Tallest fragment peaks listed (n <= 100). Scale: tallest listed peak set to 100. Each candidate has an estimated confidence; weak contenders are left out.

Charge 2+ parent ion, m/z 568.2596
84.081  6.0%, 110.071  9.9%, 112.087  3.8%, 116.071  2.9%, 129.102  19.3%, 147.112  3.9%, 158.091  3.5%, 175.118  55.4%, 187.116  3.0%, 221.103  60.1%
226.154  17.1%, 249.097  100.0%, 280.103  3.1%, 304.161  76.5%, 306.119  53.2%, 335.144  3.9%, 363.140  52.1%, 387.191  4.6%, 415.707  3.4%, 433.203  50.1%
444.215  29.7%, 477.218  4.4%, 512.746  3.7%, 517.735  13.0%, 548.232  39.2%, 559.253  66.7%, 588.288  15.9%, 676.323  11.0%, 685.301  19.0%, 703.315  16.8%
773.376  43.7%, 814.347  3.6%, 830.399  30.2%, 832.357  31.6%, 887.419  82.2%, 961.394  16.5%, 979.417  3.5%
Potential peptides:
- (-17.03)-QHGGPKDEER 99%
Mods: cyclisation to pyroglutamate on the N-terminus; Chemical formula: C46H70N16O18; Calculated monoisotopic mass: 1134.5054 Da; Explained intensity: 94%; Backbone bonds with an ion: 9 of 9; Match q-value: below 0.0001; Neutral mass: 1134.505 Da
Matched peaks: 249.10 (b2+); 887.42 (y8+); 304.16 (y2+); 559.25 (precursor-H2O++); 221.10 (a2+); 175.12 (y1+); 306.12 (b3+); 363.14 (b4+); 433.20 (y3+); 773.38 (y6+); 548.23 (y4+); 832.36 (b8+); 830.40 (y7+); 444.22 (y8++); 685.30 (b7-H2O+); 226.15 (int PK); 703.32 (b7+); 961.39 (b9+); 588.29 (b6+); 676.32 (y5+); 110.07 (H immonium); 84.08 (K-NH3 immonium); 387.19 (y6++); 335.14 (a4+); 112.09 (R-NH3 immonium); 512.75 (y9++); 814.35 (b8-H2O+); 158.09 (y1-NH3+); 415.71 (y7++)

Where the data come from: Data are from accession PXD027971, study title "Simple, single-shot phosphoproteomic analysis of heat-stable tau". The study's record names Macaca mulatta and Rattus norvegicus. Conditions of this sample: material: dorsolateral prefrontal cortex; time: 28.6 years of age; age group: aged; extract: heat-stable fraction, total lysate (unenriched). The peptides result from digestion with trypsin. Spectra from Q Exactive.